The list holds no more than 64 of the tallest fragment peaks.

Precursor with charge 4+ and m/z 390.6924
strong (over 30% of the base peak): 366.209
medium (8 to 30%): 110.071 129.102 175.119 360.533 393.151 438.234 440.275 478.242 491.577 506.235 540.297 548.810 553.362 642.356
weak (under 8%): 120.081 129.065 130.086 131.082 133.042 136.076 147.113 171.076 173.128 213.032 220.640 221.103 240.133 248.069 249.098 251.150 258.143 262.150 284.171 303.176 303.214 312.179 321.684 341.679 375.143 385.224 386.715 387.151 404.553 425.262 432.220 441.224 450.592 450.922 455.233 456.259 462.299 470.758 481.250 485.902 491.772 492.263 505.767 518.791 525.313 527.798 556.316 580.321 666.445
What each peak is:
ion	m/z
y1 +R	175.119
y2 +S	262.150
y6^2	386.715
y6^3	258.143
y9^2 +PAR	548.810
y9^3	366.209
y10^3 +D	404.553
y11^3 +T	438.234
y12^3 +C(+57.02)	491.577
b2 +SC(+57.02)	248.069
y8-NH3^2	491.772
y9-NH3^2	540.297
C(cam) immonium	133.042
Shortlist:
- SC(+57.02)TDPARPAWRSR: strong, 95%
Modified residues: carbamidomethylation on C2
Elemental formula: C64H102N24O20S
Calculated mass: 1558.7423 Da
Cleavages seen: 7 of 12
Neutral mass: 1558.740 Da
Residues whose order the peaks leave open: P5-R7, P8-R11

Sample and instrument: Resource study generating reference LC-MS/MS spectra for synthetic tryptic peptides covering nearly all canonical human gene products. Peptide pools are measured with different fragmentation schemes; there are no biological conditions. Conditions of this sample: run type: standard. Fragment ions were generated by HCD. Origin: chemical peptide synthesis.